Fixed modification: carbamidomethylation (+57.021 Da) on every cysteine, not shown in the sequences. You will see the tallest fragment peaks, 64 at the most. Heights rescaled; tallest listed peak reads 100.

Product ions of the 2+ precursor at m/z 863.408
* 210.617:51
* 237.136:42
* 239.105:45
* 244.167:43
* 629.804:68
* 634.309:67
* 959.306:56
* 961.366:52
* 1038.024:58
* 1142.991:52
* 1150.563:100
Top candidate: VHDSHPTNMTPQHPK, tentative
Precursor neutral mass: 1724.801 Da
Peak identities:
237.136  b2+
244.167  y2+
1150.563  y10+

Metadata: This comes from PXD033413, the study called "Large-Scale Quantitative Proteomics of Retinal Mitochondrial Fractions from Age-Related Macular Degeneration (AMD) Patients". Source species: Homo sapiens. Conditions of this sample: material: retinal pigment epithelium, organelle-enriched fraction; clinical group: early AMD (Minnesota Grading System stage 2). Proteolysis: trypsin. Mass spectrometer: Orbitrap Fusion Lumos.